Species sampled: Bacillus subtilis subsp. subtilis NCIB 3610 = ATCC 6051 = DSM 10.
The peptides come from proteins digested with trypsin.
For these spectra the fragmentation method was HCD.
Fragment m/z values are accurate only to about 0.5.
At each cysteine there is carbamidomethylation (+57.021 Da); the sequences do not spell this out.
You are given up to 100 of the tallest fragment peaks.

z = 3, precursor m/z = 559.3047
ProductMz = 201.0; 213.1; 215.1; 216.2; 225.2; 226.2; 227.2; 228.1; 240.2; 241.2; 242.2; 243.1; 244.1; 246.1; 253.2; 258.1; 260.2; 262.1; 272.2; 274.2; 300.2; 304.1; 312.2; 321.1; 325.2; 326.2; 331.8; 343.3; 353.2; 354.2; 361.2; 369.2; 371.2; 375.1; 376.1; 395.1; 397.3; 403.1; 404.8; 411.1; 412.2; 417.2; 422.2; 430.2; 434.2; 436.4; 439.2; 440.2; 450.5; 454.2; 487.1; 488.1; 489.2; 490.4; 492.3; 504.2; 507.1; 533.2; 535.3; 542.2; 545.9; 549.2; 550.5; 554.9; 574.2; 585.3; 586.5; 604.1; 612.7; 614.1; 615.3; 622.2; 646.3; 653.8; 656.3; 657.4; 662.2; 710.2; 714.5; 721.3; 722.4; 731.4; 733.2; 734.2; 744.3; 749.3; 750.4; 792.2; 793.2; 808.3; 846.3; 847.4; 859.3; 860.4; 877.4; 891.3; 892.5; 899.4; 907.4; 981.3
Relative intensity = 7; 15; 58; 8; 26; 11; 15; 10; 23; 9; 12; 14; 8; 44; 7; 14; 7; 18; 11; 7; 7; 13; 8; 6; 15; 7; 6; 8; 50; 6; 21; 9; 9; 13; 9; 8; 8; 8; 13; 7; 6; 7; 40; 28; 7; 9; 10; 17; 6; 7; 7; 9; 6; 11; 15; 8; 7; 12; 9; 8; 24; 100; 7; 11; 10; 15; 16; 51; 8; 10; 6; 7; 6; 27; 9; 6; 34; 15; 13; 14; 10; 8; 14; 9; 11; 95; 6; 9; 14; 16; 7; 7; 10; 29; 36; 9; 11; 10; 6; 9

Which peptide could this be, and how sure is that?
EQIVVQDAHAPIIDK [99%]

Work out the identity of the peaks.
{"b2-H2O": 240.2, "b2": 258.1, "y2": 262.1, "b3-H2O": 353.2, "b3": 371.2, "y3": 375.1, "y4": 488.1, "y9++": 490.4, "y5": 585.3, "y11++": 604.1, "y6": 656.3, "y13++": 710.2}

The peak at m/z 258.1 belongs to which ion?
The peak at m/z 258.1 is the ion b2, which here means the first 2 residues (EQ), charge 1+.

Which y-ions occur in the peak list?
y2, y3, y4, y5, y6, y9, y11 and y13.

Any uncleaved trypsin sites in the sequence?
No site was missed.